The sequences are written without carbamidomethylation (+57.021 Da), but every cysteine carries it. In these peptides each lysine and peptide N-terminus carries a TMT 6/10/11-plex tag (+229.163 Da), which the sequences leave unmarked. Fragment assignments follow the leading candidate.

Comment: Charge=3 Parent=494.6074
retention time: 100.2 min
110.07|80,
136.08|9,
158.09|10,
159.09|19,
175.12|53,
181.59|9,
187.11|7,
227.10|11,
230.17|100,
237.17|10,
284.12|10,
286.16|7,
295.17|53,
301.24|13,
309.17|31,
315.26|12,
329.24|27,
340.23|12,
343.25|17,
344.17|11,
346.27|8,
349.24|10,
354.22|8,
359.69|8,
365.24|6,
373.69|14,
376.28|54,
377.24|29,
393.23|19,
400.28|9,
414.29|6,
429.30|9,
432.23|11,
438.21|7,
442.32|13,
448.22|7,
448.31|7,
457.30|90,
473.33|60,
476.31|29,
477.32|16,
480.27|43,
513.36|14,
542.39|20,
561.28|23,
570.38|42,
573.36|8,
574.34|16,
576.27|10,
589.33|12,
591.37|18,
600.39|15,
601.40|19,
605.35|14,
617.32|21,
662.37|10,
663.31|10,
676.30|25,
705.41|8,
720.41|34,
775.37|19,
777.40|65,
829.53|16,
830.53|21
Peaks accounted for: 110.07 -> Imm-H, 158.09 -> y1-NH3, 159.09 -> Imm-W, 175.12 -> y1, 230.17 -> intact tag, 301.24 -> a1, 329.24 -> b1, 344.17 -> y2-NH3, 354.22 -> b4^2, 429.30 -> a2, 432.23 -> y3, 457.30 -> b2, 542.39 -> a3, 561.28 -> y4, 570.38 -> b3, 676.30 -> y5, 775.37 -> y6
Candidate: VQLHVDEAWR, probability 99%
Modified residues: only the fixed ones
Error: +1.0 ppm
Bond coverage: 8 of 9

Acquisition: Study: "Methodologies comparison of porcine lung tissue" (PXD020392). Sample organism: Sus scrofa domesticus. Conditions of this sample: material: lung tissue; tmt mix: control and hydrogen sulfide inhalation lung samples; fraction: fraction 4. Cleaved with trypsin. These are HCD spectra acquired on Orbitrap Fusion Lumos.